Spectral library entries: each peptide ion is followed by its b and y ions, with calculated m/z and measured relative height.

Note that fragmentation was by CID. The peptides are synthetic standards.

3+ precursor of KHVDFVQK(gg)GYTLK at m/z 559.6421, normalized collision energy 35
BEGIN PEAKS
181.126(10) (y3++)
361.245(10) (y3)
412.237(10) (y6++)
427.730(10) (b7++)
476.267(20) (y7++)
480.257(20) (b4)
524.308(10) (y4)
525.801(10) (y8++)
548.799(60) (b8++)
581.329(50) (y5)
599.335(30) (y9++)
656.848(10) (y10++)
706.383(20) (y11++)
709.365(999) (b11++)
726.393(20) (b6)
765.907(20) (b12++)
774.912(80) (y12++)
823.467(30) (y6)
951.526(10) (y7)
END PEAKS

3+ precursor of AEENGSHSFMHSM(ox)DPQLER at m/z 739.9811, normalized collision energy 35
BEGIN PEAKS
304.162(10) (y2)
330.130(20) (b3)
417.246(30) (y3)
444.173(20) (b4)
480.196(20) (b9++)
496.229(30) (y8++)
501.194(20) (b5)
545.304(20) (y4)
564.759(120) (y9++)
588.226(30) (b6)
614.246(110) (b11++)
630.279(270) (y10++)
642.357(999) (y5)
657.762(110) (b12++)
703.813(80) (y11++)
725.285(90) (b7)
731.280(130) (b13++)
747.329(30) (y12++)
757.384(100) (y6)
788.793(719) (b14++)
812.317(30) (b8)
815.859(190) (y13++)
837.320(40) (b15++)
859.375(130) (y14++)
887.885(230) (y15++)
901.349(30) (b16++)
904.419(80) (y7)
944.907(250) (y16++)
957.891(40) (b17++)
959.385(50) (b9)
991.451(260) (y8)
1009.428(280) (y17++)
1022.412(100) (b18++)
1073.949(10) (y18++)
1090.426(100) (b10)
1128.510(30) (y9)
1227.485(40) (b11)
1259.551(10) (y10)
END PEAKS

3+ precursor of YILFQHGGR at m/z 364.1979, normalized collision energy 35
BEGIN PEAKS
277.155(150) (b2)
351.178(70) (y6++)
390.239(10) (b3)
407.720(999) (y7++)
464.262(60) (y8++)
END PEAKS

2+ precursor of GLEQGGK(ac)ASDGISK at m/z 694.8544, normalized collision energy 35
BEGIN PEAKS
234.145(230) (y2)
300.155(70) (b3)
347.229(30) (y3)
404.250(220) (y4)
428.214(90) (b4)
452.740(50) (y9++)
481.251(10) (y10++)
485.235(90) (b5)
519.277(220) (y5)
542.257(40) (b6)
545.280(460) (y11++)
606.309(649) (y6)
609.802(390) (y12++)
666.344(30) (y13++)
677.346(999) (y7)
712.362(210) (b7)
783.400(320) (b8)
847.452(150) (y8)
870.432(110) (b9)
904.473(330) (y9)
961.495(829) (y10)
985.458(190) (b10)
1042.480(30) (b11)
1089.553(240) (y11)
1155.564(420) (b12)
1218.596(40) (y12)
1242.596(120) (b13)
END PEAKS

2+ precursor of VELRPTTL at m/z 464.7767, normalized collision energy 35
BEGIN PEAKS
229.118(460) (b2)
233.150(70) (y2)
334.197(10) (y3)
342.202(50) (b3)
399.229(280) (b7++)
415.243(20) (y7++)
431.250(280) (y4)
498.303(340) (b4)
587.351(170) (y5)
696.404(110) (b6)
700.435(999) (y6)
797.452(200) (b7)
829.478(90) (y7)
END PEAKS

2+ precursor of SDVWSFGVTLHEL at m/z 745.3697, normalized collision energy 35
BEGIN PEAKS
261.145(30) (y2)
302.135(80) (b3)
384.716(20) (y7++)
398.203(210) (y3)
458.250(50) (y8++)
488.214(190) (b4)
501.766(30) (y9++)
511.287(130) (y4)
575.246(230) (b5)
594.806(90) (y10++)
612.335(999) (y5)
615.301(260) (b11++)
644.340(300) (y11++)
679.822(709) (b12++)
701.854(120) (y12++)
711.404(130) (y6)
722.314(310) (b6)
768.425(509) (y7)
779.336(70) (b7)
878.404(509) (b8)
915.493(330) (y8)
979.452(80) (b9)
1002.525(509) (y9)
1092.536(60) (b10)
1188.605(250) (y10)
1229.595(130) (b11)
1358.638(20) (b12)
END PEAKS

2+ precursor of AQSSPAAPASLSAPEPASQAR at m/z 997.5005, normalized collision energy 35
BEGIN PEAKS
461.247(30) (y4)
507.254(10) (y10++)
542.257(20) (b6)
613.294(100) (b7)
629.337(200) (y6)
691.357(40) (y14++)
726.876(20) (y15++)
758.379(10) (y7)
781.384(30) (b9)
854.437(60) (y18++)
855.432(669) (y8)
868.416(30) (b10)
897.953(70) (y19++)
926.469(210) (y9)
961.982(20) (y20++)
981.500(70) (b11)
1013.501(320) (y10)
1068.532(60) (b12)
1126.585(80) (y11)
1139.569(170) (b13)
1213.617(110) (y12)
1284.654(30) (y13)
1365.664(80) (b15)
1381.707(999) (y14)
1452.744(110) (y15)
1523.781(10) (y16)
1533.754(20) (b17)
1620.834(70) (y17)
1819.882(10) (b20)
END PEAKS

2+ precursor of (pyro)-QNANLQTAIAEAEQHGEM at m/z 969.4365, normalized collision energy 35
BEGIN PEAKS
297.119(10) (b3)
411.162(90) (b4)
473.181(40) (y4)
524.246(440) (b5)
601.240(50) (y5)
652.305(230) (b6)
730.282(250) (y6)
753.353(240) (b7)
764.359(30) (y14++)
801.320(390) (y7)
801.879(100) (b15++)
821.380(60) (y15++)
824.390(280) (b8)
830.390(30) (b16++)
856.899(50) (y16++)
894.911(639) (b17++)
913.921(50) (y17++)
930.362(350) (y8)
937.474(859) (b9)
1001.399(999) (y9)
1008.511(260) (b10)
1114.483(360) (y10)
1137.553(250) (b11)
1185.521(180) (y11)
1208.591(170) (b12)
1286.568(280) (y12)
1337.633(50) (b13)
1414.627(130) (y13)
1527.711(40) (y14)
1602.751(20) (b15)
END PEAKS

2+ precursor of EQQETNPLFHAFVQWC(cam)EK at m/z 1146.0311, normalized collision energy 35
BEGIN PEAKS
386.167(19) (b3)
436.186(185) (y3)
515.210(37) (b4)
602.782(37) (y9++)
616.257(55) (b5)
622.265(314) (y4)
648.304(19) (b11++)
676.316(37) (y10++)
730.300(92) (b6)
732.858(296) (y11++)
750.324(370) (y5)
771.373(55) (b13++)
781.385(111) (y12++)
827.353(37) (b7)
835.402(37) (b14++)
838.406(74) (y13++)
849.392(333) (y6)
888.930(148) (y14++)
928.442(130) (b15++)
940.437(166) (b8)
953.451(130) (y15++)
996.461(481) (y7)
1008.457(351) (b16++)
1017.481(204) (y16++)
1067.498(574) (y8)
1072.978(296) (b17++)
1081.510(389) (y17++)
1087.505(204) (b9)
1204.557(740) (y9)
1224.564(314) (b10)
1295.601(240) (b11)
1351.625(426) (y10)
1442.670(222) (b12)
1464.709(74) (y11)
1541.738(555) (b13)
1561.762(999) (y12)
1669.797(333) (b14)
1675.805(185) (y13)
1776.853(111) (y14)
1855.876(166) (b15)
1905.895(37) (y15)
END PEAKS